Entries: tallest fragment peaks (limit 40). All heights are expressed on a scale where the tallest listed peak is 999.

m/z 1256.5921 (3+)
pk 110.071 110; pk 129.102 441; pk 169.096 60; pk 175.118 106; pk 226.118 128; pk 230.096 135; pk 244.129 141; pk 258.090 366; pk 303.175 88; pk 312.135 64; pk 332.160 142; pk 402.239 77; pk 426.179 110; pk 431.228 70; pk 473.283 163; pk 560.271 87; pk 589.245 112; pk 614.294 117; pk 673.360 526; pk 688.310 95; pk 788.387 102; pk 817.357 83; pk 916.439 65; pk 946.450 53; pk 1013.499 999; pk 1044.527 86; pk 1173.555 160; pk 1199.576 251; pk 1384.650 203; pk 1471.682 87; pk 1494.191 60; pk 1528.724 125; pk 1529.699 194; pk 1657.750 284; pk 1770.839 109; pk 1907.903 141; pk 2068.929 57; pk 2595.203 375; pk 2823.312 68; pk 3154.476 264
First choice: LDKPC(+57.02)PAYVEPMTVVC(+57.02)HLEGSGQWPQDAEAVQR
How sure: almost certain, 99%
Formula: C163H251N45O52S3; Explained intensity: 86%; Backbone bonds with an ion: 19 of 32; Observed mass: 3766.754 Da
Matched peaks:
110.071 → imm H
169.096 → int PA
175.118 → y1
226.118 → int PQ
230.096 → int PC(+57.02)-CO
244.129 → int DK
258.090 → int PC(+57.02)
303.175 → y2
332.160 → int PAY
402.239 → y3
426.179 → int PC(+57.02)PA
431.228 → int PAYV
473.283 → y4
560.271 → int PAYVE
589.245 → int PC(+57.02)PAY
614.294 → b5
673.360 → y6
688.310 → int PC(+57.02)PAYV
788.387 → y7
916.439 → y8
1013.499 → y9
1044.527 → b9
1173.555 → b10
1199.576 → y10
1384.650 → y12
1471.682 → y13
1528.724 → y14
1657.750 → y15
1770.839 → y16
1907.903 → y17
2595.203 → y23
2823.312 → y25
3154.476 → y28

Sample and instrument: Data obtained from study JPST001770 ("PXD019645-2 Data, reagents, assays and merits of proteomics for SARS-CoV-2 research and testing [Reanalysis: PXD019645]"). Digest: trypsin. Acquired on Orbitrap Fusion Lumos.